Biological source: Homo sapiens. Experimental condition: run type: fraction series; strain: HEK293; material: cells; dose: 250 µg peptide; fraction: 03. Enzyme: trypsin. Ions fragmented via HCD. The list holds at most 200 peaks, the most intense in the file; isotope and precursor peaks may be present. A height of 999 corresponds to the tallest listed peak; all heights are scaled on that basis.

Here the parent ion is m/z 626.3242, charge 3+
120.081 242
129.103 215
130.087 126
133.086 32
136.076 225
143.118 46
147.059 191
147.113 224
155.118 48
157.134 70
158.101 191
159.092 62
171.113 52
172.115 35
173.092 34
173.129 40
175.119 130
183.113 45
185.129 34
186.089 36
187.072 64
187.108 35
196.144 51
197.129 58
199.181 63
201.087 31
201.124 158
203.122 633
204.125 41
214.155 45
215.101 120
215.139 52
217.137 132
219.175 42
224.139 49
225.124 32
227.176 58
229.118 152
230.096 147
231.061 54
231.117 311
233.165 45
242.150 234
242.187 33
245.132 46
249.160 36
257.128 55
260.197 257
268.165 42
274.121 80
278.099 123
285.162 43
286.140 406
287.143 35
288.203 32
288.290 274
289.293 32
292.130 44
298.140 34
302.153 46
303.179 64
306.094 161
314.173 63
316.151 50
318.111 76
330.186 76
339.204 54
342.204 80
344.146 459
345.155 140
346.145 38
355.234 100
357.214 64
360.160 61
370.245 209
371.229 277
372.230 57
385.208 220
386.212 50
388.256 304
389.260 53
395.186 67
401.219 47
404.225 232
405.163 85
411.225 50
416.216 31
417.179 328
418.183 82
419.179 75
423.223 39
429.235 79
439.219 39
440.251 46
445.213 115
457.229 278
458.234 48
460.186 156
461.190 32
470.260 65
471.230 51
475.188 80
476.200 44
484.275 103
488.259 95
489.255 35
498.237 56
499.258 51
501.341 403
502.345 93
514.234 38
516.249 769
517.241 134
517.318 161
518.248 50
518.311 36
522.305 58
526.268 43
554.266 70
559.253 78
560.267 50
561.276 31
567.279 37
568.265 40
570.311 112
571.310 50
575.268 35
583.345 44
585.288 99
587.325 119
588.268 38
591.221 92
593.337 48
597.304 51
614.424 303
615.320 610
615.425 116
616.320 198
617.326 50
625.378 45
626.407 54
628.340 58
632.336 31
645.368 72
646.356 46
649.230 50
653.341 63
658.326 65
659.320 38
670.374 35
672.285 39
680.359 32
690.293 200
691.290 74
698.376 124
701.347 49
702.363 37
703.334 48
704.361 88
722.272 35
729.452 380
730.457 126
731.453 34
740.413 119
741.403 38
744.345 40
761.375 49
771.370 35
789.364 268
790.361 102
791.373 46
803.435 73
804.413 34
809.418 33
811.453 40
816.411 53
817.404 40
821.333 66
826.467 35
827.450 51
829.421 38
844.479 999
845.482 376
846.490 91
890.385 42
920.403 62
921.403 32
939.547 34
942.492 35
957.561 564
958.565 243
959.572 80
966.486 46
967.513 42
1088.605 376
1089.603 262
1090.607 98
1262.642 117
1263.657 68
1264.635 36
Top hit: [+43.0058]-MVVDAVMMLDDLLQLK
Chance of being right: 0.99
Backbone bonds with an ion: 12 of 15
Taxon: Homo sapiens
Fragment matches: 147.113 [y(1)+ +K] | 260.197 [y(2)+ +L] | 388.256 [y(3)+ +Q] | 501.341 [y(4)+ +L] | 614.424 [y(5)+ +L] | 729.452 [y(6)+ +D] | 844.479 [y(7)+ +D] | 957.561 [y(8)+ +L] | 1088.605 [y(9)+ +M] | 274.121 [b(2)+ +[+43.0058]-MV] | 559.253 [b(5)+ +VDA] | 658.326 [b(6)+ +V] | 789.364 [b(7)+ +M] | 920.403 [b(8)+ +M] | 129.103 [y(1)-H2O+] | 130.087 [y(1)-NH3+] | 242.187 [y(2)-H2O+] | 370.245 [y(3)-H2O+] | 371.229 [y(3)-NH3+] | 826.467 [y(7)-H2O+] | 827.450 [y(7)-NH3+] | 939.547 [y(8)-H2O+] | 147.059 [a(1)+] | 286.140 [internal VDA] | 302.153 [internal AVM] | 314.173 [internal VVD] | 342.204 [internal DLL] | 344.146 [internal LDD] | 355.234 [internal LLQ] | 360.160 [internal MLD] | 385.208 [internal VVDA] | 417.179 [internal DAVM] | 457.229 [internal LDDL] | 470.260 [internal DLLQ] | 475.188 [internal MLDD] | 287.143 [internal VDA iso1] | 372.230 [y(3)-NH3+ iso1] | 386.212 [internal VVDA iso1] | 389.260 [y(3)+ iso1] | 418.183 [internal DAVM iso1] | 458.234 [internal LDDL iso1] | 502.345 [y(4)+ iso1] | 615.425 [y(5)+ iso1] | 730.457 [y(6)+ iso1] | 790.361 [b(7)+ iso1] | 845.482 [y(7)+ iso1] | 846.490 [y(7)+ iso2] | 921.403 [b(8)+ iso1] | 958.565 [y(8)+ iso1] | 959.572 [y(8)+ iso2] | 1089.603 [y(9)+ iso1] | 1090.607 [y(9)+ iso2]